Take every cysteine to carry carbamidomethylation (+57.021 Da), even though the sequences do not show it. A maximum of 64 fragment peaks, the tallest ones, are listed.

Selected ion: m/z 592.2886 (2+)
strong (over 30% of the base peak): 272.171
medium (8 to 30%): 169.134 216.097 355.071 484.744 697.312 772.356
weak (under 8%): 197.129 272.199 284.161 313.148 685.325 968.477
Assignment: TNPVSSGPGDPR (90%)
Modified residues: none | Elemental formula: C48H78N16O19 | Precursor mass error: -0.2 ppm | Intensity explained: 85% | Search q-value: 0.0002 | From protein: G protein-regulated inducer of neurite outgrowth 1 (GPRIN1, Q7Z2K8) | Protein positions: 487-498 | Stretches of unproven order: T1-N2, S6-D10, P11-R12
Matched peaks: 272.171 [y2+] | 216.097 [b2+] | 772.356 [y8+] | 169.134 [int. PV-CO] | 484.744 [y10++] | 968.477 [y10+] | 197.129 [int. PV] | 284.161 [int. PVS] | 685.325 [y7+] | 313.148 [b3+]

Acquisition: Species listed for the study: Homo sapiens and Mus musculus. Protease used: trypsin. The fragmentation method was HCD, and the measurements were made on Q Exactive.